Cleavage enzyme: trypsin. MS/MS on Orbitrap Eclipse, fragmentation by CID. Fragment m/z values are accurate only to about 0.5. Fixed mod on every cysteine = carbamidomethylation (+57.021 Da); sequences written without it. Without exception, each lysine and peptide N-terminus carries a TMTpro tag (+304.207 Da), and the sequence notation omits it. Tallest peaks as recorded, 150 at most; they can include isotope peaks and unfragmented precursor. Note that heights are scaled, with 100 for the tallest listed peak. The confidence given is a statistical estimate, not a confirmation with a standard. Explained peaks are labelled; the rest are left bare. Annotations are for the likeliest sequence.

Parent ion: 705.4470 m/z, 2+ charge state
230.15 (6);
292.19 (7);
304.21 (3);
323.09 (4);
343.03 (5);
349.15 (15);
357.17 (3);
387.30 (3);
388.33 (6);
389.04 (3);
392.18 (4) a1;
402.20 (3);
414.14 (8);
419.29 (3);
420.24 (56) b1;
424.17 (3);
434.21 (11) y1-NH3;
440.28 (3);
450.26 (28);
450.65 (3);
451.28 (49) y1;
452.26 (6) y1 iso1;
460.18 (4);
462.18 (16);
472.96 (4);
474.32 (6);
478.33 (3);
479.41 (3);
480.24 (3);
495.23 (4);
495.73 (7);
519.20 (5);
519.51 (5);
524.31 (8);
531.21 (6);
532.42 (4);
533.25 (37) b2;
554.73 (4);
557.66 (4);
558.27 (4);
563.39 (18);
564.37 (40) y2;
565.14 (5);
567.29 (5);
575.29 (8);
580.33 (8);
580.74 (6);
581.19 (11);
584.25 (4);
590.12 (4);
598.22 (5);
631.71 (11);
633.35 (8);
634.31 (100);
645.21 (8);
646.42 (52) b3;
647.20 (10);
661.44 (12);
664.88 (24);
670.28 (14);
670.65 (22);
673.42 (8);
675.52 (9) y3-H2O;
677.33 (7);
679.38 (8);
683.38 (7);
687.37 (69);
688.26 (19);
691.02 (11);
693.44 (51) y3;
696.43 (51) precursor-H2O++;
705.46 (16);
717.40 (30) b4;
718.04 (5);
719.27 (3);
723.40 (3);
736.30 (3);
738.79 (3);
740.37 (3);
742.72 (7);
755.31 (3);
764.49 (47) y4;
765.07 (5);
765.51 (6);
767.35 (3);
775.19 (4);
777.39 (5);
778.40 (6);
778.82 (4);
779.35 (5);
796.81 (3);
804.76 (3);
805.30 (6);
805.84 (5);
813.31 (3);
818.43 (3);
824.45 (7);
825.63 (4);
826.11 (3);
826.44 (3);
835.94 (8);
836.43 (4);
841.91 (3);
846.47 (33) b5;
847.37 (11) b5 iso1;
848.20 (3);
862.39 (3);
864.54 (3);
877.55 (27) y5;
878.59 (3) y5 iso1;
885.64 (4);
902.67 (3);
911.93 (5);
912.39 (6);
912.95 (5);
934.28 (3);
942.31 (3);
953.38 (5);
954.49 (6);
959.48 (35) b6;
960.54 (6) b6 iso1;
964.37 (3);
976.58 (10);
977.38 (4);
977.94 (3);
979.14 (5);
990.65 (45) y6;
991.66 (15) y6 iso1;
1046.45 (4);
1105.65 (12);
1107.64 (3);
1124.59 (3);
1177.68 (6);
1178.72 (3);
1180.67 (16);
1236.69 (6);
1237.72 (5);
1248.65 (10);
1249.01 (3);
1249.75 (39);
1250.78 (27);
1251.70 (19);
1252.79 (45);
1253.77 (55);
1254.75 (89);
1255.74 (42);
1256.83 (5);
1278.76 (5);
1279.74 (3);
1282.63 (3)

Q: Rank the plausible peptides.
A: DILAELK (prob. 99%)

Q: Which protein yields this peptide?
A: alpha-L-fucosidase (J4032_15715, A0ABY3WSK4), residues 196 to 202 (shared; other genes: 1).

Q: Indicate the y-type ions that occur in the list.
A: y1, y2, y3, y4, y5 and y6.